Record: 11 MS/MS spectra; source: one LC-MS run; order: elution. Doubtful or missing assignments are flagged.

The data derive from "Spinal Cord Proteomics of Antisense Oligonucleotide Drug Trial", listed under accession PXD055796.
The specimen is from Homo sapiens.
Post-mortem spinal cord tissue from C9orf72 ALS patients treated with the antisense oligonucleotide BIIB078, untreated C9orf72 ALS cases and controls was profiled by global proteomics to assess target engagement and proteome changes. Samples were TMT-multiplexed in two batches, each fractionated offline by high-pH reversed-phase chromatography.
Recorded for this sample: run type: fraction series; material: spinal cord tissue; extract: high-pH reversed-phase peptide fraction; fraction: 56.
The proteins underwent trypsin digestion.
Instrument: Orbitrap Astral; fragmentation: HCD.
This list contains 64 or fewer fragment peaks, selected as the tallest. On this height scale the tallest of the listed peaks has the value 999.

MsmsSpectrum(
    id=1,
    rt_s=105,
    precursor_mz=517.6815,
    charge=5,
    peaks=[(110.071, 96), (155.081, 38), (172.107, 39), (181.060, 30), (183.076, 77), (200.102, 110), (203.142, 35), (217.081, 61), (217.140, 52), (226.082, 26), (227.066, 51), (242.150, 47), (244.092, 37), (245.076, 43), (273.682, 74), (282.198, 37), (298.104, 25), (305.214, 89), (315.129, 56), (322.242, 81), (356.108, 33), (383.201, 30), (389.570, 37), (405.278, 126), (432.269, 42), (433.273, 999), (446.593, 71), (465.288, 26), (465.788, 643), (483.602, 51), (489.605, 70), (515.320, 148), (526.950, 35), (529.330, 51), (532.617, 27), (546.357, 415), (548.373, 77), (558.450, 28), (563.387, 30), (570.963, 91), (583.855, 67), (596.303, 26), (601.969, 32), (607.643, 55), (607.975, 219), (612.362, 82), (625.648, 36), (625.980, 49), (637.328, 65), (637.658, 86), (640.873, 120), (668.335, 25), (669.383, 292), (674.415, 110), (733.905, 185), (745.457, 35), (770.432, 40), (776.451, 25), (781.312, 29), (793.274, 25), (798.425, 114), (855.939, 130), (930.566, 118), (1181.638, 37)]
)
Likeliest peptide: [+304.2071]-QLQAQDEEGGGHVPERPK[+304.2071] as its M+1 isotope
Assignment confidence: firm, 99%
Assignments: 110.071 is immonium H | 172.107 is internal QA-CO | 200.102 is internal QA | 217.081 is internal DE-CO | 227.066 is internal DE-H2O | 242.150 is internal LQ | 244.092 is internal QD | 245.076 is internal DE | 305.214 is tag ion | 315.129 is internal AQD | 383.201 is internal PER | 389.570 is y7³⁺ | 405.278 is a1 | 433.273 is b1 | 446.593 is y10³⁺ | 465.788 is y5²⁺ | 489.605 is y11³⁺ | 515.320 is y6²⁺ | 529.330 is b2-NH3 | 532.617 is y12³⁺ | 546.357 is b2 | 548.373 is y2 | 570.963 is y13³⁺ | 583.855 is y7²⁺ | 612.362 is y8²⁺ | 637.328 is y15³⁺ | 637.658 is y15³⁺ 13C | 640.873 is y9²⁺ | 669.383 is y10²⁺ | 674.415 is b3 | 733.905 is y11²⁺ | 745.457 is b4 | 798.425 is y12²⁺ | 855.939 is y13²⁺ | 930.566 is y5

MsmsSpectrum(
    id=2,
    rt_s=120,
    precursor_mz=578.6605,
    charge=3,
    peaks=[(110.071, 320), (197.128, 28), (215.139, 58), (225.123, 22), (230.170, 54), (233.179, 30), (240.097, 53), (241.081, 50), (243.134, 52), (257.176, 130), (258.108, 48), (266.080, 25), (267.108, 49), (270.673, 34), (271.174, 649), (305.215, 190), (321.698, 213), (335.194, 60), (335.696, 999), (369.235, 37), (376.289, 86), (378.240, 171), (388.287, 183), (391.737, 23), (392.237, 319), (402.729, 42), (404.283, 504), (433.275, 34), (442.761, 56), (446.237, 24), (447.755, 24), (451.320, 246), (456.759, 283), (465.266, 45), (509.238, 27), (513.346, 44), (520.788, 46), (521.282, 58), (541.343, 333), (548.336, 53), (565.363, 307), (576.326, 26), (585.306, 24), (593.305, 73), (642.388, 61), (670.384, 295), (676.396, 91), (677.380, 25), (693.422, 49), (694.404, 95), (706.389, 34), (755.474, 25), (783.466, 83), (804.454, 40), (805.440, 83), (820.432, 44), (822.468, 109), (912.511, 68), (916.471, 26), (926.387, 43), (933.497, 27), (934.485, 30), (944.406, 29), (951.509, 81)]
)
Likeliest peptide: [+304.2071]-VHELEQQ[+0.9840]NK[+304.2071]
Assignment confidence: good, 95%
Assignments: 110.071 is immonium H | 215.139 is internal EL-CO | 225.123 is internal EL-H2O | 240.097 is internal EQ-H2O | 243.134 is internal EL | 258.108 is internal EQ | 267.108 is internal HE | 271.174 is b2²⁺ | 305.215 is tag ion | 335.696 is b3²⁺ | 376.289 is a1 | 392.237 is b4²⁺ | 404.283 is b1 | 447.755 is b5-H2O²⁺ | 451.320 is y1 | 456.759 is b5²⁺ | 509.238 is internal HELE | 513.346 is a2 | 520.788 is b6²⁺ | 541.343 is b2 | 548.336 is y2-NH3 | 565.363 is y2 | 585.306 is b7²⁺ | 642.388 is a3 | 670.384 is b3 | 676.396 is y3-H2O | 677.380 is y3-NH3 | 694.404 is y3 | 755.474 is a4 | 783.466 is b4 | 804.454 is y4-H2O | 805.440 is y4-NH3 | 822.468 is y4 | 912.511 is b5 | 933.497 is y5-H2O | 934.485 is y5-NH3 | 951.509 is y5

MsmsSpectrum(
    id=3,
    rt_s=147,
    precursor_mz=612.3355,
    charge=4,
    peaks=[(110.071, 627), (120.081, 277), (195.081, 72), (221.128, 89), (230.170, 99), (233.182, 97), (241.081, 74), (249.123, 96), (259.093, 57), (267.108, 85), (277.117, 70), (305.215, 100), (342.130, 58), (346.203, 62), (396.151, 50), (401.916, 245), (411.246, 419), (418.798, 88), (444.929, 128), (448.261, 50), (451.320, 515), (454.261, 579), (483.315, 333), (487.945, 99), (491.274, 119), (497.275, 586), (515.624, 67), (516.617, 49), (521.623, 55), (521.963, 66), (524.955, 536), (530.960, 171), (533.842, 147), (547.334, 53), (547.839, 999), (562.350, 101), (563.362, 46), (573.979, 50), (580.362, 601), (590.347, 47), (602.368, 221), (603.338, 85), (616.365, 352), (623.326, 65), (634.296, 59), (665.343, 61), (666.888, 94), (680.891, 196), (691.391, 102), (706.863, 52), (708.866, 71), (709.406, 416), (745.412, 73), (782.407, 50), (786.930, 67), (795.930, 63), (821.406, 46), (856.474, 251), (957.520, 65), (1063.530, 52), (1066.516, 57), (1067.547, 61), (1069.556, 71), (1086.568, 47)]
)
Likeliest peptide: [+304.2071]-K[+304.2071]VEEHEETFEEK[+304.2071]
Assignment confidence: firm, 99%
Assignments: 110.071 is immonium H | 120.081 is immonium F | 221.128 is internal TF-CO | 241.081 is internal EE-H2O | 249.123 is internal TF | 259.093 is internal EE | 267.108 is internal EH | 277.117 is internal FE | 305.215 is tag ion | 346.203 is y3-H2O²⁺ | 396.151 is internal EEH | 411.246 is b5³⁺ | 418.798 is b2²⁺ | 451.320 is y1 | 454.261 is b6³⁺ | 483.315 is b3²⁺ | 497.275 is b7³⁺ | 530.960 is b8³⁺ | 547.839 is b4²⁺ | 562.350 is y2-H2O | 580.362 is y2 | 616.365 is b5²⁺ | 680.891 is b6²⁺ | 691.391 is y3-H2O | 709.406 is y3 | 745.412 is b7²⁺ | 786.930 is b8-H2O²⁺ | 795.930 is b8²⁺ | 856.474 is y4 | 957.520 is y5 | 1086.568 is y6

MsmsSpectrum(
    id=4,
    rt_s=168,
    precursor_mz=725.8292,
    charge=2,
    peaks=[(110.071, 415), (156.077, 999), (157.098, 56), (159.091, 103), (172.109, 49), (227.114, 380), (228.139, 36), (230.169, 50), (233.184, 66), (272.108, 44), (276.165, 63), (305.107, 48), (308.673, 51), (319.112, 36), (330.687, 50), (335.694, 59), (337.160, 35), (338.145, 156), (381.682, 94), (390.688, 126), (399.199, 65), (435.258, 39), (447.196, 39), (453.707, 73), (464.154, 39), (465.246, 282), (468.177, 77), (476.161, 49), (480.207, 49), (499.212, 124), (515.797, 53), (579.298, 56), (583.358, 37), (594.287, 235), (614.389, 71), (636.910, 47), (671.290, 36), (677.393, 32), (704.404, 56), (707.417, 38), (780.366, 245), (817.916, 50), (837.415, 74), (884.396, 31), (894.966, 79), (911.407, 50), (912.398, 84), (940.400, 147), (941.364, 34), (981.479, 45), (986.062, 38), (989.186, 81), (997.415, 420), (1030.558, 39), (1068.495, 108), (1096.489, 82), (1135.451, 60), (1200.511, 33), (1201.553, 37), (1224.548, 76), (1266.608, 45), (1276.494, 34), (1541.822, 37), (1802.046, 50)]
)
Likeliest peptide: [+304.2071]-C[+57.0215]EWC[+57.0215]GVQAH
Assignment confidence: firm, 99%
Assignments: 110.071 is immonium H | 156.077 is y1 | 157.098 is internal GV | 159.091 is immonium W | 227.114 is y2 | 337.160 is y3-H2O | 338.145 is y3-NH3 | 465.246 is b1 | 476.161 is internal EWC[+57.0215] | 594.287 is b2 | 671.290 is y6 | 780.366 is b3 | 912.398 is a4 | 940.400 is b4 | 997.415 is b5 | 1068.495 is a6 | 1096.489 is b6 | 1224.548 is b7

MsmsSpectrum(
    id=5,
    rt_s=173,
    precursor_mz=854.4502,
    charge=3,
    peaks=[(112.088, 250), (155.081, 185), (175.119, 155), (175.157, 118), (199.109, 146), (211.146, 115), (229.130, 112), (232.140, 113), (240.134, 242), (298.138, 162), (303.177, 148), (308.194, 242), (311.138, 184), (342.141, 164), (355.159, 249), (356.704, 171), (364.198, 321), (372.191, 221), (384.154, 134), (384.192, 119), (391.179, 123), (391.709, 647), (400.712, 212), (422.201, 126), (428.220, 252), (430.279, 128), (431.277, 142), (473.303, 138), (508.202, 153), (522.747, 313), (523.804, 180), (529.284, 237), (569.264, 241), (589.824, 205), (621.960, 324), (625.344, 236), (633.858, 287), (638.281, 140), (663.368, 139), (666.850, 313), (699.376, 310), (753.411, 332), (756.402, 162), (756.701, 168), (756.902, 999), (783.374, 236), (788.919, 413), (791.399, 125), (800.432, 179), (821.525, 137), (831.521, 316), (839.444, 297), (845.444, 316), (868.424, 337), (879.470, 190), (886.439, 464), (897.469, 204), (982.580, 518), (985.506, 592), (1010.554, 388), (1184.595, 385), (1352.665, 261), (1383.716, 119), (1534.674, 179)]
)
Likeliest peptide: [+304.2071]-HEQTPLPAAQAQVQATGPEAGR
Assignment confidence: firm, 99%
Assignments: 112.088 is immonium R-NH3 | 175.119 is y1 | 232.140 is y2 | 240.134 is internal PAA | 298.138 is internal PEA | 303.177 is y3 | 308.194 is internal PLP | 355.159 is internal GPEA | 391.709 is b4-H2O²⁺ | 400.712 is b4²⁺ | 569.264 is y6-NH3 | 589.824 is b8²⁺ | 625.344 is b9²⁺ | 699.376 is b3 | 788.919 is b12²⁺ | 800.432 is b4 | 868.424 is y9-H2O | 879.470 is b5-H2O | 886.439 is y9 | 897.469 is b5 | 985.506 is y10 | 1010.554 is b6 | 1184.595 is y12 | 1383.716 is y14

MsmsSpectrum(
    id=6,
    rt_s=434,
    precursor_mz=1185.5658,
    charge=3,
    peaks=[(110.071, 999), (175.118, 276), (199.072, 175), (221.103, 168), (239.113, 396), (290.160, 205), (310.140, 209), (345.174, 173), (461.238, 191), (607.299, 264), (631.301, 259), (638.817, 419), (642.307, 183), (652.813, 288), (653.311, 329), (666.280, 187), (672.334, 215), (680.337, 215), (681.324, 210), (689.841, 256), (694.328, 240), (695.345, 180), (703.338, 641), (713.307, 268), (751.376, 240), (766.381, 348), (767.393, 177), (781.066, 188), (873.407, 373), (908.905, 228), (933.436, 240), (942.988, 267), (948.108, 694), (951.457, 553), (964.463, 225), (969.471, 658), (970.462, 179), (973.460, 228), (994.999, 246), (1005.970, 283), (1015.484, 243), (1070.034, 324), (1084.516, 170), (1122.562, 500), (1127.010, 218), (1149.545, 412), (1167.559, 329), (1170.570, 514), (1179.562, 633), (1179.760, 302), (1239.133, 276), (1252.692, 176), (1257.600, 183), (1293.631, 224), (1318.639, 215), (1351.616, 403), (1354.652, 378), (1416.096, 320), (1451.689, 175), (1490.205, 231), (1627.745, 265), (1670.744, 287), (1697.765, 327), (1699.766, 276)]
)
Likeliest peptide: [+304.2071]-SASAC[+57.0215]STPTHTPQDSLTGVGGDVQEAFAQSSR as its M+1 isotope
Assignment confidence: good, 90%
Assignments: 110.071 is immonium H | 175.118 is y1 | 642.307 is internal PQDSLT | 652.813 is b10²⁺ | 653.311 is b10²⁺ 13C | 694.328 is b11-H2O²⁺ | 695.345 is y6 | 703.338 is b11²⁺ | 766.381 is y7 | 873.407 is b14²⁺ | 951.457 is b7-H2O | 964.463 is b16-H2O²⁺ | 969.471 is b7 | 973.460 is b16²⁺ | 1015.484 is b17-NH3²⁺ | 1122.562 is y10 | 1149.545 is b9-H2O | 1167.559 is b9 | 1179.562 is precursor-NH3³⁺ | 1257.600 is b23-NH3²⁺ | 1351.616 is y13

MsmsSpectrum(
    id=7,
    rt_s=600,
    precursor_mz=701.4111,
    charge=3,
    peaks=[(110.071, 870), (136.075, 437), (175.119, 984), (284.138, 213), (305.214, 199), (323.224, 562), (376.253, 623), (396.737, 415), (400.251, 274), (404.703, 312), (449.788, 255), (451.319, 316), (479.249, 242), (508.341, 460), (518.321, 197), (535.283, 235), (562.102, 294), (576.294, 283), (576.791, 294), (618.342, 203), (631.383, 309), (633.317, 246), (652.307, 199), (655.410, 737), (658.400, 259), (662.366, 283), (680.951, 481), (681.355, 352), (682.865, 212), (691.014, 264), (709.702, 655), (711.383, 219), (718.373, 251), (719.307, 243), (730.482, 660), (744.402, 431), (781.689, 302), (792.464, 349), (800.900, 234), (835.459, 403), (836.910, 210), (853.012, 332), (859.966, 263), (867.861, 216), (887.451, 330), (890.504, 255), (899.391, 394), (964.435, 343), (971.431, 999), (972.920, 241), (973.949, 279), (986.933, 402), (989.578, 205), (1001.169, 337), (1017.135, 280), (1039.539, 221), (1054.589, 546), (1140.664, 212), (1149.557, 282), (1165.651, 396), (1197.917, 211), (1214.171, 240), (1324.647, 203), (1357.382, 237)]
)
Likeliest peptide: [+304.2071]-NVLVC[+57.0215]VLAHHFGK[+304.2071]
Assignment confidence: firm, 99%
Assignments: 110.071 is immonium H | 305.214 is tag ion | 396.737 is y4²⁺ | 451.319 is y1 | 508.341 is y2 | 518.321 is b2 | 655.410 is y3 | 730.482 is b4 | 792.464 is y4 | 890.504 is b5 | 989.578 is b6

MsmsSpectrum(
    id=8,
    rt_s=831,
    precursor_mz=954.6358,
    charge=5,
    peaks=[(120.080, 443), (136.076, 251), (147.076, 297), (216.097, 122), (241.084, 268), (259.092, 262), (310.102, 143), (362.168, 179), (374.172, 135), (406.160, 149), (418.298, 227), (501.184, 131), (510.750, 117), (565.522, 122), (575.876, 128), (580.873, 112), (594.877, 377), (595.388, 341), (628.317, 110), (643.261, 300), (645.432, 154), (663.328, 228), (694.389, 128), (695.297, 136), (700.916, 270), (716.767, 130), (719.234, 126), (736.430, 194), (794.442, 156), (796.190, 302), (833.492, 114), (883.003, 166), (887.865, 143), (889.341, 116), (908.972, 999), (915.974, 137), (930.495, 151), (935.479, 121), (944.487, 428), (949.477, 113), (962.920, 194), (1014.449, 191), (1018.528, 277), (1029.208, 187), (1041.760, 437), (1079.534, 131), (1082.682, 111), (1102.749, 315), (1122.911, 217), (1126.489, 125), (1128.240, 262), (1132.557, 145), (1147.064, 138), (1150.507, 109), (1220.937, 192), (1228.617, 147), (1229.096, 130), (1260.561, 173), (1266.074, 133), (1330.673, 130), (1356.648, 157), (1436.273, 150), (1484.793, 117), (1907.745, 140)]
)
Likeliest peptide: [+304.2071]-SFRPLLGLPDADDDAFEEYSADVEEEEPEADHPQMGVSQQ as its M+2 isotope
Assignment confidence: good, 90%
Assignments: 120.080 is immonium F | 136.076 is immonium Y | 147.076 is y1 | 362.168 is y3 | 406.160 is internal FEE | 594.877 is b8²⁺ | 700.916 is b10²⁺ | 736.430 is b11²⁺ | 908.972 is b14²⁺ | 935.479 is b15-H2O²⁺ | 944.487 is b15²⁺ | 1126.489 is y10 | 1147.064 is b18²⁺ | 1356.648 is b22-NH3²⁺

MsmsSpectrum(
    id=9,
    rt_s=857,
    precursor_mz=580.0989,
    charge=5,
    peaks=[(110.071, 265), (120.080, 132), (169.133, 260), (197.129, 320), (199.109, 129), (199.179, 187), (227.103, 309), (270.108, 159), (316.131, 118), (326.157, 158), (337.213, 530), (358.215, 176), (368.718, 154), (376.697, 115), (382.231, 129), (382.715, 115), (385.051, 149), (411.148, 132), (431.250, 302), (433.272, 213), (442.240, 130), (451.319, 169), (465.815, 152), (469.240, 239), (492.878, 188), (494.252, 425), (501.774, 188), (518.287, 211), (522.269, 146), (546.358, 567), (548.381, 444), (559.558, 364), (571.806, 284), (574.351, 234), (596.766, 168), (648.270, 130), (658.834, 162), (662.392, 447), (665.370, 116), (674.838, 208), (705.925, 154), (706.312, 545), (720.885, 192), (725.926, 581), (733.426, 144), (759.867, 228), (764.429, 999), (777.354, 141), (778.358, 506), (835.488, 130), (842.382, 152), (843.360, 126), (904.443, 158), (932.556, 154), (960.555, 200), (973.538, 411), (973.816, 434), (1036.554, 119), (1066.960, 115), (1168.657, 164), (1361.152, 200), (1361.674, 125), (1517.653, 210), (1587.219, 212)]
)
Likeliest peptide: [+304.2071]-LSLESEGAGEGAAASPELSALEEAFR as its M+1 isotope
Assignment confidence: tentative, 55%
Other possibilities: [+304.2071]-EAPGPEPAAAAVGSSM[+15.9949]SGEGRSEK[+304.2071] (speculative, 5%)
Different peptides fit this precursor.
Assignments under the best match: 120.080 is immonium F | 326.157 is y5²⁺ | 522.269 is y4 | 674.838 is y12²⁺ | 904.443 is y8-H2O

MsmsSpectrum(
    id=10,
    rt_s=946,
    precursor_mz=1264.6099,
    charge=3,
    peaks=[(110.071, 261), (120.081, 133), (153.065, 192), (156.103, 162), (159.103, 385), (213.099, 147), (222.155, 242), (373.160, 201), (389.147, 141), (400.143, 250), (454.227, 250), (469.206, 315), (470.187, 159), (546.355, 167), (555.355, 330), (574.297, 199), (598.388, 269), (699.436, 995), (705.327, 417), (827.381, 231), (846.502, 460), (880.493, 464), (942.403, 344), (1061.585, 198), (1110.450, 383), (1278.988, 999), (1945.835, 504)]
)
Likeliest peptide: [+304.2071]-DEYDDLSDLTAAQQETLSDWESQFTFK[+304.2071] as its M+1 isotope
Assignment confidence: tentative, 60%
Assignments: 120.081 is immonium F | 389.147 is internal SDW | 598.388 is y2 | 699.436 is y3 | 827.381 is b4 | 846.502 is y4 | 942.403 is b5 | 1061.585 is y6

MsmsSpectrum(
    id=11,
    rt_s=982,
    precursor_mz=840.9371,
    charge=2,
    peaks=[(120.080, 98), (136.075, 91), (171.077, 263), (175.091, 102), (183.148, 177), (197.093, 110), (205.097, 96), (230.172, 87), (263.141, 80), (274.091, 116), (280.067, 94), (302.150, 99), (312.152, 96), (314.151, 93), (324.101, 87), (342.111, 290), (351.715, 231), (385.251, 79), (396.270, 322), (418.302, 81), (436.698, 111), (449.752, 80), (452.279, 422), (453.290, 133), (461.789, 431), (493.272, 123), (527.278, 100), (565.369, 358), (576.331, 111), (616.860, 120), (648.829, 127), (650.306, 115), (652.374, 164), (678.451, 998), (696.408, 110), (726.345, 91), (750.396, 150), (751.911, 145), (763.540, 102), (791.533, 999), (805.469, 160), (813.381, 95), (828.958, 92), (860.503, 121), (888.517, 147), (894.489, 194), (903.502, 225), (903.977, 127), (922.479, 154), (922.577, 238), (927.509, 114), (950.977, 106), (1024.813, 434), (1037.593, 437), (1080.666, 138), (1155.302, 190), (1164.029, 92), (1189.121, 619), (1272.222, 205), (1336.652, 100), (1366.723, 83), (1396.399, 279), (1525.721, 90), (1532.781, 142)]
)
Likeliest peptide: [+304.2071]-FLLLMASTSAC[+57.0215]Y
Assignment confidence: firm, 99%
Assignments: 120.080 is immonium F | 136.075 is immonium Y | 324.101 is y2-H2O | 342.111 is y2 | 452.279 is b1 | 565.369 is b2 | 678.451 is b3 | 763.540 is a4 | 791.533 is b4 | 922.577 is b5